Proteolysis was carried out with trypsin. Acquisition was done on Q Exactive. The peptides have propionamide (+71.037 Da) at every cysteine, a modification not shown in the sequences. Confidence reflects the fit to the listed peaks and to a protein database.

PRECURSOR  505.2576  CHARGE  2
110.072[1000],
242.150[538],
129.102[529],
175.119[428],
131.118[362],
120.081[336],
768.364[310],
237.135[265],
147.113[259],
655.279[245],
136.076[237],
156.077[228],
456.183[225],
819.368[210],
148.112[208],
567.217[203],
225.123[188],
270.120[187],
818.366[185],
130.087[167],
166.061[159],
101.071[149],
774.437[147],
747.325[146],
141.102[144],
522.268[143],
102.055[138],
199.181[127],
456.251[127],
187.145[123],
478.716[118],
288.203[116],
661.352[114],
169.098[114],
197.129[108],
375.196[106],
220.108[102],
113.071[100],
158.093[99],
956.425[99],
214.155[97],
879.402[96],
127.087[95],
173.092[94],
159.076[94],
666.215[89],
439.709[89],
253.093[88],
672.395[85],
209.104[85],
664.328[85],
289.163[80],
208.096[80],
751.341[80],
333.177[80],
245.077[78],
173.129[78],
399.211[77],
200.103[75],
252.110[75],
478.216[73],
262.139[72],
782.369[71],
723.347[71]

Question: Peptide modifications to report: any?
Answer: Nope.

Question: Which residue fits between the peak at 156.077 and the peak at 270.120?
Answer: The two peaks differ by 114.043; this matches asparagine (N), residue mass 114.043.

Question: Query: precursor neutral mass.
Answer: 1008.501 Da; that is (m/z − 1.00728) times 2.

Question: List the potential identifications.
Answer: IQLAQGENH (99%)

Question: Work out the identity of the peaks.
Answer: 156.08 = y1; 270.12 = y2; 456.18 = y4; 655.28 = y6; 768.36 = y7; 242.15 = b2; 252.11 = y2-H2O; 253.09 = y2-NH3; 567.22 = y5-NH3; 751.34 = y7-NH3; 879.40 = y8-NH3; 439.71 = y8-H2O 2+; 225.12 = b2-NH3; 214.16 = a2; 101.07 = imm Q; 102.06 = imm E; 110.07 = imm H

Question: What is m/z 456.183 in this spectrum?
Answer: What appears at m/z 456.183 is y4, namely the last 4 residues (GENH), charge 1+.

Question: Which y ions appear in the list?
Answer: y1, y2, y4, y6 and y7.